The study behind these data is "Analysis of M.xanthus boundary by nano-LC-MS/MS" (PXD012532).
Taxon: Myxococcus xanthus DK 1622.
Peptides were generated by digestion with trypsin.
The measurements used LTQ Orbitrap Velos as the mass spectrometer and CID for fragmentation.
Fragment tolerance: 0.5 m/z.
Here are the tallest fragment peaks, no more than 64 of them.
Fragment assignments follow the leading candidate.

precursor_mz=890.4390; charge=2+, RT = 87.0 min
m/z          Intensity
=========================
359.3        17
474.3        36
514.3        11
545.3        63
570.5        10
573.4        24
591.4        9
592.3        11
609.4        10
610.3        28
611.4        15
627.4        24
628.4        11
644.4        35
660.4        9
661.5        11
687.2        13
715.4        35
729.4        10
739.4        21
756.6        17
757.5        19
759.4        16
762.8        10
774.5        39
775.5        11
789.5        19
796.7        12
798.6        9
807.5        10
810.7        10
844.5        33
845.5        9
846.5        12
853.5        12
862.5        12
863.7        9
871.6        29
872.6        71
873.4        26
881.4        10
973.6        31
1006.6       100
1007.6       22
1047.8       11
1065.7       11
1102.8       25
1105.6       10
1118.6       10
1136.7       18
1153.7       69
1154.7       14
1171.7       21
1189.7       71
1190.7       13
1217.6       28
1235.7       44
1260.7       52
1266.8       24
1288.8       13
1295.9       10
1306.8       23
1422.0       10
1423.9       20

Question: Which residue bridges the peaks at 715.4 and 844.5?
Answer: A residue mass of 129.0, that of glutamate (E), matches the observed gap of 129.1.

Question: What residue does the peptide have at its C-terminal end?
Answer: R, arginine.

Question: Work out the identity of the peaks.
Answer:
- y(3), 359.3
- y(4), 474.3
- y(5), 545.3
- y(6), 644.4
- y(7), 715.4
- y(8), 844.5
- y(9), 973.6
- y(11), 1189.7
- y(12), 1260.7
- y(13), 1423.9
- y(15)^2, 798.6
- b(6), 591.4
- b(8), 807.5
- b(11), 1136.7
- b(12), 1235.7
- b(13), 1306.8
- b(6)-H2O, 573.4
- b(7)-H2O, 660.4
- b(8)-H2O, 789.5
- b(11)-H2O, 1118.6
- b(12)-H2O, 1217.6
- b(13)-H2O, 1288.8
- prec-H2O^2, 881.4
- y(8) iso1, 845.5
- y(11) iso1, 1190.7

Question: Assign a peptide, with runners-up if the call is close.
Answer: ALATYASEEEAVADALR, probability 99%

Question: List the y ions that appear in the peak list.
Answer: y3, y4, y5, y6, y7, y8, y9, y11, y12, y13 and y15.